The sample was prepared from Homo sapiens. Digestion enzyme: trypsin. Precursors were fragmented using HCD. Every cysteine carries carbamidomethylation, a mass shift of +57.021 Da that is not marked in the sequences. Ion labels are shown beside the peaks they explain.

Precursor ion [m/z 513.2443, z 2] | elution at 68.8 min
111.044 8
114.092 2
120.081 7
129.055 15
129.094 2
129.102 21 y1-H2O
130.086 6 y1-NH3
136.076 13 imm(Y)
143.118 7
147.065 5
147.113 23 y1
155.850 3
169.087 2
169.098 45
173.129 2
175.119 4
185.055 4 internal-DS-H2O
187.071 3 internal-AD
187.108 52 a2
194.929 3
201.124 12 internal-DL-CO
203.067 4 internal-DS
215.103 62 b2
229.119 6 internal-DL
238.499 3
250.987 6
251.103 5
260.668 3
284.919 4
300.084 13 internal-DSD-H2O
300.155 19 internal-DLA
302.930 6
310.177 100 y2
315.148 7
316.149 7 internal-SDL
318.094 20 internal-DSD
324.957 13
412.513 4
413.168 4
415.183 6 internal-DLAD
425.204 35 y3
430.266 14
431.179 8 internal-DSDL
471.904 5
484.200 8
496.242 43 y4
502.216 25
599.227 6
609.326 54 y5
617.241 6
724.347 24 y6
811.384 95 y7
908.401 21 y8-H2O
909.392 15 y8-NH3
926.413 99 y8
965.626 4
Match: VDSDLADYK (99%)
Mods: none; Chemical formula: C44H68N10O18; Source protein: Phosphatidylinositol polyphosphate 5-phosphatase type IV (INPP5E, Q9NRR6); Location: 212-220; Organism: Homo sapiens; Neutral mass: 1024.474 Da